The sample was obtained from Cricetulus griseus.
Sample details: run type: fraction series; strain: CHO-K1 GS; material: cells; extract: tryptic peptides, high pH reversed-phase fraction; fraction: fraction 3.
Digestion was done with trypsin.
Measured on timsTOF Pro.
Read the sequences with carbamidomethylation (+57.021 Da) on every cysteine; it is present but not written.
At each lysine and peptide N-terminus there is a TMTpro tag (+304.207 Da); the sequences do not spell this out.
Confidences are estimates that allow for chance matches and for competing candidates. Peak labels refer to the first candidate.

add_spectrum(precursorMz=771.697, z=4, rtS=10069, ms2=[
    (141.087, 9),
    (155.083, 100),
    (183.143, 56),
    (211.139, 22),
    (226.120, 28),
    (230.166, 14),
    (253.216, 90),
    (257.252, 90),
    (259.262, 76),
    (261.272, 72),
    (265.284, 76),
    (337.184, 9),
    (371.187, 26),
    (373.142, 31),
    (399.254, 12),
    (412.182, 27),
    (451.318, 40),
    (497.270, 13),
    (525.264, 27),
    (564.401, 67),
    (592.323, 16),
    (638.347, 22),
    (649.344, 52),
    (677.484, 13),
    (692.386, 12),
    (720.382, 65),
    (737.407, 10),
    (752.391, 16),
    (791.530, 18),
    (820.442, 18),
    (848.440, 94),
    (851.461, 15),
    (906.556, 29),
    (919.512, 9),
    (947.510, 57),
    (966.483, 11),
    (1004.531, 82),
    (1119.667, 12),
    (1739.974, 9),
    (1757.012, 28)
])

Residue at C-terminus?
Lysine, K.

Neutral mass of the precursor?
3082.759 Da, found by subtracting 1.00728 from the m/z and multiplying the difference by 4.

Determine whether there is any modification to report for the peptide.
No modification to report.

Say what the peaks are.
451.318 is y1; 564.401 is y2; 677.484 is y3; 791.530 is y4; 906.556 is y5; 1119.667 is y7; 1757.012 is y14; 592.323 is b3; 649.344 is b4; 720.382 is b5; 848.440 is b6; 947.510 is b7; 1004.531 is b8; 1739.974 is y14-NH3; 692.386 is a5; 820.442 is a6; 919.512 is a7; 226.120 is int PGA; 412.182 is int PGAGE; 525.264 is int PGAGEI

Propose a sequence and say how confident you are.
  GTEGAQVGPLIPGAGEIINVDNIIK, 99%

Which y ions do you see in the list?
y1, y2, y3, y4, y5, y7 and y14.

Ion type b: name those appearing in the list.
b3, b4, b5, b6, b7 and b8.